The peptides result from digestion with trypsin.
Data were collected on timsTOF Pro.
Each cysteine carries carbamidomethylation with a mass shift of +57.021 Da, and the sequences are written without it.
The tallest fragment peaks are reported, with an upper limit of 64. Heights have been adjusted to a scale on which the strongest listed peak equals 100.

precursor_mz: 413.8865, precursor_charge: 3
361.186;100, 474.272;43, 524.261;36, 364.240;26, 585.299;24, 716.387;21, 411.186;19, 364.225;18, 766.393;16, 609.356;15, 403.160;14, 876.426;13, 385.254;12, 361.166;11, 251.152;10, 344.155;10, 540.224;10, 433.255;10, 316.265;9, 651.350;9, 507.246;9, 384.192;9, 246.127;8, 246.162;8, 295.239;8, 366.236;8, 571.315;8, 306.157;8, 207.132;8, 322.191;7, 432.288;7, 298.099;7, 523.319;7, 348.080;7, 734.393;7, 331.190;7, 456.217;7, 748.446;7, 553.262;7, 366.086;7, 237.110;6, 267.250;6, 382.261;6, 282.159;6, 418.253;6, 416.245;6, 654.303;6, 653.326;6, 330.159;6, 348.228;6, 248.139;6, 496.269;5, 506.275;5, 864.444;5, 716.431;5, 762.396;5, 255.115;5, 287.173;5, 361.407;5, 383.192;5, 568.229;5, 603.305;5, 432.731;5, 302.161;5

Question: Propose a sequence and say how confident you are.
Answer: ILHCLELADR
Reliability: very high

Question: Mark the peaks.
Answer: {"361.186": "y3", "474.272": "y4", "524.261": "b4", "364.240": "b3", "585.299": "y5-H2O", "716.387": "y6", "766.393": "b6", "876.426": "y7", "251.152": "internal LH", "344.155": "y3-NH3", "540.224": "internal HCLE", "507.246": "y8 2+", "298.099": "internal HC", "496.269": "a4", "603.305": "y5", "302.161": "y5 2+"}

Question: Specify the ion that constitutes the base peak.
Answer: The signal at m/z 361.186 corresponds to y3, namely the last 3 residues (ADR), charge 1+.

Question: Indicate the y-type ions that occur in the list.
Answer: y3, y4, y5, y6, y7 and y8.

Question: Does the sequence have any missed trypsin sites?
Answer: No, none.